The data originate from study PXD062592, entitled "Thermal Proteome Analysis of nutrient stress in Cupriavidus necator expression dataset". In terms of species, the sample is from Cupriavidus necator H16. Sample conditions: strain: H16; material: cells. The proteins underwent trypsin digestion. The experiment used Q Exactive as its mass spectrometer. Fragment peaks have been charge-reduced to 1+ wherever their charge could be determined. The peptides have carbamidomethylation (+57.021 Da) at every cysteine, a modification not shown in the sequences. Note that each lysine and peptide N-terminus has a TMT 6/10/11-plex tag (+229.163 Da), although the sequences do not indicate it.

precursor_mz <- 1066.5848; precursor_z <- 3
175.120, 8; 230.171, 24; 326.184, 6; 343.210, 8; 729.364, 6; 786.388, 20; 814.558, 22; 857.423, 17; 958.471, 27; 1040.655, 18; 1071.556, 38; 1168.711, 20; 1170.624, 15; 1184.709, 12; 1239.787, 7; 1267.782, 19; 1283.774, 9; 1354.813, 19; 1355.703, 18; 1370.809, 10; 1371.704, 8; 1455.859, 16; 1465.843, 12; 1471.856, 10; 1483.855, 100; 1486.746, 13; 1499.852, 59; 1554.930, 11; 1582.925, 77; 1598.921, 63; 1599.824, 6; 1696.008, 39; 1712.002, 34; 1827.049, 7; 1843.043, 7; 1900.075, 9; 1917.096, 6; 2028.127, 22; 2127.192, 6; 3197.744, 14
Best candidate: AGVKPEQVSEVIM[Oxidation]GQVLTAGSGQNPAR - 0.98
Mods: oxidation on M13
Chemical formula: C131[13C]8H235N37[15N]2O44S
Share of listed intensity explained: 72%
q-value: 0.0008
From protein: Acetyl-CoA acetyltransferase (phaA, P14611)
Protein positions: 41-67
Organism: Cupriavidus necator
Stretches of unproven order: A1-K4, P5-E6, S21-N24, P25-A26
Fragment ions: 175.120 is y1; 230.171 is tag ion; 326.184 is y3-NH3; 343.210 is y3; 729.364 is y7; 786.388 is y8; 814.558 is b4; 857.423 is y9; 958.471 is y10; 1040.655 is b6; 1071.556 is y11; 1168.711 is b7; 1170.624 is y12; 1239.787 is a8; 1267.782 is b8; 1354.813 is b9; 1355.703 is y14; 1455.859 is a10; 1465.843 is b10-H2O; 1483.855 is b10; 1554.930 is a11; 1582.925 is b11; 1696.008 is b12; 1843.043 is b13; 1900.075 is b14; 2028.127 is b15; 2127.192 is b16; 3197.744 is prec